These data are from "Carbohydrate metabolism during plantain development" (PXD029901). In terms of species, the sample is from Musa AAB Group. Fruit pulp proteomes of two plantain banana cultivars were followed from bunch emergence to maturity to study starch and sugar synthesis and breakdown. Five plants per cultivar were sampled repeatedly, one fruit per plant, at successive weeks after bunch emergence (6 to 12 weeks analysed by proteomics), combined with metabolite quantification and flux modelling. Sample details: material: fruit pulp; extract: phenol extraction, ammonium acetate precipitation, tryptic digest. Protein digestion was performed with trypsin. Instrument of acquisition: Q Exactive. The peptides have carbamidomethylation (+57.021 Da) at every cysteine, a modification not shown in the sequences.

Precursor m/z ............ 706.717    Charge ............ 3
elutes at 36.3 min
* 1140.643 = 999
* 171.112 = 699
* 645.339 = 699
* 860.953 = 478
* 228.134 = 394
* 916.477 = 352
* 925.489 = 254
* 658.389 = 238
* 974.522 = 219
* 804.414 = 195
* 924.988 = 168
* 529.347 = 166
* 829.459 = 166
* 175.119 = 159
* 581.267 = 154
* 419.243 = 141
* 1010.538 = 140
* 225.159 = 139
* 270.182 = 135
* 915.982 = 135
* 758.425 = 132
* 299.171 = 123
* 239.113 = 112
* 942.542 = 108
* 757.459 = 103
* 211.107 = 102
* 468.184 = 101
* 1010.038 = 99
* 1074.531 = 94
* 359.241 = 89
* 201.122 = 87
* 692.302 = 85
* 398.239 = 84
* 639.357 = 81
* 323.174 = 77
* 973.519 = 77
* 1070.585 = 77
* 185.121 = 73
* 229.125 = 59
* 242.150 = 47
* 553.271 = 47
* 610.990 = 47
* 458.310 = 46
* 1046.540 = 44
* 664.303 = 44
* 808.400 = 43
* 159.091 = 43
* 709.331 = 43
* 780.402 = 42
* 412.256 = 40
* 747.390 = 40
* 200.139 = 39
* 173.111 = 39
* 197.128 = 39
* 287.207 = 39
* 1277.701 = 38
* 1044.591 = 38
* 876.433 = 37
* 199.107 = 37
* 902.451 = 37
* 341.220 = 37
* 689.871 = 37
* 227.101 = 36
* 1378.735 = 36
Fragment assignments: y1 +R at 175.119, y3 +LM at 419.243, y5 +PE at 645.339, y5++ at 323.174, y6 +I at 758.425, y7 +A at 829.459, y8 +L at 942.542, y10 +PT at 1140.643, y11 +H at 1277.701, y11++ at 639.357, y12 +T at 1378.735, y12++ at 689.871, y13++ +D at 747.390, y14++ +N at 804.414, y15++ +L at 860.953, y16++ +Q at 924.988, y17++ +V at 974.522, y18++ +A at 1010.038, b2 +VA at 171.112, b3 +V at 270.182, b4 +Q at 398.239, y16-H2O++ at 915.982, y16-NH3++ at 916.477, internal-PT at 199.107, internal-VQ-CO at 200.139, internal-PE at 227.101, internal-VQ at 228.134, internal-TH at 239.113, internal-QL at 242.150, internal-AVQ at 299.171, internal-VQL at 341.220, internal-AVQL at 412.256, internal-NDTH at 468.184, y16++ M+1 at 925.489, y18++ M+1 at 1010.538
Top hit: VAVQLNDTHPTLAIPELMR
Match confidence: very high, 99%
Modifications: none | Elemental formula: C93H156N26O28S | Monoisotopic mass: 2117.1303 Da | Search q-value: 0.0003 | Observed mass: 2117.129 Da | Order not shown by the fragments: P10-T11, P15-E16, L17-M18